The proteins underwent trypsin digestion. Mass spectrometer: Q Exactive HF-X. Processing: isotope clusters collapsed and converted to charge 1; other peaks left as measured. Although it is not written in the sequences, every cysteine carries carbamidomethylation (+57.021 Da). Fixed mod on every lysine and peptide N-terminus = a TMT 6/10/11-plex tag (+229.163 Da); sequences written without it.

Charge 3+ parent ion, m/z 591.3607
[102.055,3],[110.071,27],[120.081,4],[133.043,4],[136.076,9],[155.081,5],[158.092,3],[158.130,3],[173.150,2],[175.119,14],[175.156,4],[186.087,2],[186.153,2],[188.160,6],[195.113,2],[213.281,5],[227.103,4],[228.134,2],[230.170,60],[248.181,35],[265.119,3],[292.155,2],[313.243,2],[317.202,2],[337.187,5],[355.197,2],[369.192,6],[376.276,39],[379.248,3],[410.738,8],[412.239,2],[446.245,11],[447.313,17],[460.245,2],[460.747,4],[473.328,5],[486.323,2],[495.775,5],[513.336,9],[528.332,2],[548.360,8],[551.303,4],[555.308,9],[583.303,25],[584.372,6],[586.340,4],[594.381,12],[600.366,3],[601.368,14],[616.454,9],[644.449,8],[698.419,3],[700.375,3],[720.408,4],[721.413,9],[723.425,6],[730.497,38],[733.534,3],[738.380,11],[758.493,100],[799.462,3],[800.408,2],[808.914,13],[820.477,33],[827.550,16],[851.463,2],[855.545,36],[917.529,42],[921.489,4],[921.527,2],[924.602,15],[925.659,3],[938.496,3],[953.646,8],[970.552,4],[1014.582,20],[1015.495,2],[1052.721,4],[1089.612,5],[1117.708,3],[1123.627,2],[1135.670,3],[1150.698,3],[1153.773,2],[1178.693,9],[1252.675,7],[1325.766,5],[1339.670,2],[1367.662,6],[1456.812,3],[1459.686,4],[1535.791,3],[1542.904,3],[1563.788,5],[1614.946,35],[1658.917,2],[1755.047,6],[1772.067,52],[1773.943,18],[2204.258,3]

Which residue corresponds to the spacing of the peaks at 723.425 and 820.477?
The separation is 97.052, consistent with proline (P) at residue mass 97.053.

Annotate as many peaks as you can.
{"376.276": "y1", "447.313": "y2", "594.381": "y3", "723.425": "y4", "820.477": "y5", "410.738": "y5²⁺", "917.529": "y6", "1014.582": "y7", "644.449": "b2", "758.493": "b3", "855.545": "b4", "1178.693": "b7", "1325.766": "b8", "616.454": "a2", "730.497": "a3", "827.550": "a4", "1150.698": "a7", "1772.067": "p", "102.055": "immonium E", "120.081": "immonium F", "230.170": "whole tag"}

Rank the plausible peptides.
{"GKNPPPEFAK": "99%"}

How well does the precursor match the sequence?
Calculation gives m/z 591.3606, hence an error of +0.1 ppm.

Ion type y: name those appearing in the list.
y1, y2, y3, y4, y5, y6 and y7.

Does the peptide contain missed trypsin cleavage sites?
Yes; the enzyme missed 1, after K2.